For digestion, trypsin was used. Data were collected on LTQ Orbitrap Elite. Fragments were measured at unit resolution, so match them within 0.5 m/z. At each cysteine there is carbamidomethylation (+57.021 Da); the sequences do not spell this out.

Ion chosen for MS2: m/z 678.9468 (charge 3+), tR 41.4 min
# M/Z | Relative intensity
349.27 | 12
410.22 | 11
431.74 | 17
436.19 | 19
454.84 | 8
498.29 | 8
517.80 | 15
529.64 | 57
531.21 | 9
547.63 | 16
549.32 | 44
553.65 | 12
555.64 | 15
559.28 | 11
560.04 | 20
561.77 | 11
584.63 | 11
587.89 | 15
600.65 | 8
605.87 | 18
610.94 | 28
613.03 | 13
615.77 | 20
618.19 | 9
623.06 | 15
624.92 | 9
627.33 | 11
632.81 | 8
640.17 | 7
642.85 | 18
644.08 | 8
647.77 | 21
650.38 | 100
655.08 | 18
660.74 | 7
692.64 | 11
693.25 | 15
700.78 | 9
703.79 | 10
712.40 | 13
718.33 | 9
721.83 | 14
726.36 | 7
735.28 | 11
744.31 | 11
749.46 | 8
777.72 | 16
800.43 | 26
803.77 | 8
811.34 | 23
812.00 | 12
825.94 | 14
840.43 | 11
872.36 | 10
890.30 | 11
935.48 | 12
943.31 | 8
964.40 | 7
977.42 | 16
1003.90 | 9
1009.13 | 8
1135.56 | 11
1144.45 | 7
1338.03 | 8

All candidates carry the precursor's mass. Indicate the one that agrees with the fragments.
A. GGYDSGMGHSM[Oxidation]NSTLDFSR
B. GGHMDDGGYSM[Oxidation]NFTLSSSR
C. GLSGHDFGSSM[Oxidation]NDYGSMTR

B, GGHMDDGGYSM[Oxidation]NFTLSSSR.

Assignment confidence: 99%
Identified fragments: 349.27 is y3+; 436.19 is y4+; 498.29 is b5+; 529.64 is y9++; 549.32 is y5+; 610.94 is b12-H2O++; 613.03 is b6+; 650.38 is y6+; 655.08 is y11++; 693.25 is b13++; 800.43 is b15++; 872.36 is b9-H2O+; 890.30 is b9+; 977.42 is b10+